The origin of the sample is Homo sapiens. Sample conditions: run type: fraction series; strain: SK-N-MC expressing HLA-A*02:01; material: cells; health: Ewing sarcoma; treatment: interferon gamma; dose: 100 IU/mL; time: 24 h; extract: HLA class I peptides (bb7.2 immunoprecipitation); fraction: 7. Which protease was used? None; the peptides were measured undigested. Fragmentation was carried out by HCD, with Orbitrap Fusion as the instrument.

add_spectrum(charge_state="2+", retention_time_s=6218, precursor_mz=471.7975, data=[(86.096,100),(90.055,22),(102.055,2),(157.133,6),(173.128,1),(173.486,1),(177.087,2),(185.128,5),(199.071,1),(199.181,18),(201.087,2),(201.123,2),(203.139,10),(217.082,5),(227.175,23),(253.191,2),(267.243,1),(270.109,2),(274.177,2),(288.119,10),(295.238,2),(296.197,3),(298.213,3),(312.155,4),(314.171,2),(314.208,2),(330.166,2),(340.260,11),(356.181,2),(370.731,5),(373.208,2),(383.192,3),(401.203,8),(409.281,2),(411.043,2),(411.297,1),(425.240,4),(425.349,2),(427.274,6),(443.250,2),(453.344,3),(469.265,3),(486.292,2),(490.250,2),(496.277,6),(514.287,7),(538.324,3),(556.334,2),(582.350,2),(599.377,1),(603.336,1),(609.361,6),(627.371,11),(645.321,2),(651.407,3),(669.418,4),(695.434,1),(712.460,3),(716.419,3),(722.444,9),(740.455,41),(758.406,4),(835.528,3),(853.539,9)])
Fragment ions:
- y1, 90.055
- y2, 203.139
- y3, 274.177
- y5, 490.250
- y6, 603.336
- y7, 716.419
- b2, 227.175
- b3, 340.260
- b4, 453.344
- b6, 669.418
- b7, 740.455
- b8, 853.539
- y2-H2O, 185.128
- b6-H2O, 651.407
- b7-H2O, 722.444
- b8-H2O, 835.528
- a2, 199.181
- a4, 425.349
- a7, 712.460
- int(LS-CO), 173.128
- int(SE-H2O), 199.071
- int(EA), 201.087
- int(LS), 201.123
- int(SE), 217.082
- int(SEA-H2O), 270.109
- int(SEA), 288.119
- int(LLS-H2O), 296.197
- int(LSE-H2O), 312.155
- int(EAL), 314.171
- int(LLS), 314.208
- int(LSE), 330.166
- int(LSEA), 401.203
- int(LLSE), 443.250
- immonium L/I, 86.096
- immonium E, 102.055
Leading candidate: LLLLSEALA (confidence 75%) or LSLELLALA (confidence 25%)
Different peptides fit this precursor.